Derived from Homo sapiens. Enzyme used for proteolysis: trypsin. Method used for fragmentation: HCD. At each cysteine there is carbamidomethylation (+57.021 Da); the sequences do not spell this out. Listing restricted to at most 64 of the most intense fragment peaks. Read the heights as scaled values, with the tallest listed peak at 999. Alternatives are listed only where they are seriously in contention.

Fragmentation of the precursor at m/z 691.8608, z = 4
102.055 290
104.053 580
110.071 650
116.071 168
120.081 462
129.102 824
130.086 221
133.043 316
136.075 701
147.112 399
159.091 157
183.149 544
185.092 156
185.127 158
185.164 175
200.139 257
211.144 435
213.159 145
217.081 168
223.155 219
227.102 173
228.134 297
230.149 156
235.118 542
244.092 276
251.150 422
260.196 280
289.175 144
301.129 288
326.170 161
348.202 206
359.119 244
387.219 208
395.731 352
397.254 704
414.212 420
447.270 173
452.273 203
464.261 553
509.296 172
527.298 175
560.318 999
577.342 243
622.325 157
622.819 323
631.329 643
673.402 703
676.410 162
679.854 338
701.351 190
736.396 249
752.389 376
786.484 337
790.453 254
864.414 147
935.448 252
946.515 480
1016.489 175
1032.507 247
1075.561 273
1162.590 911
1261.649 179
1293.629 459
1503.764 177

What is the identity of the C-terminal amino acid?
K = lysine.

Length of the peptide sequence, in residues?
Residues: 23.

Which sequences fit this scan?
KTPHLVNLNEDPLMSECLLYHIK (prob. 99%)

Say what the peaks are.
imm E 102.055, imm M 104.053, imm H 110.071, y1-H2O 129.102, y1-NH3 130.086, imm C(cam) 133.043, imm Y 136.075, y1 147.112, internal PL-CO 183.149, internal LV-CO 185.164, internal NL-CO 200.139, internal PL 211.144, internal LV 213.159, internal SE 217.081, internal HL-CO 223.155, internal NL 228.134, b2 230.149, internal PH 235.118, internal NE 244.092, internal HL 251.150, y2 260.196, b5^2+ 289.175, internal YH 301.129, internal DPL 326.170, internal PHL 348.202, internal NED 359.119, b7-NH3^2+ 387.219, b7^2+ 395.731, y3 397.254, internal LYH 414.212, internal PHLV 447.270, b8^2+ 452.273, b4 464.261, b9^2+ 509.296, internal LLYH 527.298, y4 560.318, b5 577.342, b11-H2O^2+ 622.325, b11-NH3^2+ 622.819, b11^2+ 631.329, y5 673.402, b6 676.410, b12^2+ 679.854, b13^2+ 736.396, y12^2+ 752.389, y6 786.484, b7 790.453, y7 946.515, y8 1075.561, y9 1162.590, b11 1261.649, y10 1293.629, y12 1503.764

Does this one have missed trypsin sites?
1, namely after K1.

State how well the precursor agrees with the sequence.
Expected m/z 691.8595; deviation +1.9 ppm.

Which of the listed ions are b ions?
b2, b4, b5, b6, b7, b8, b9, b11, b12 and b13.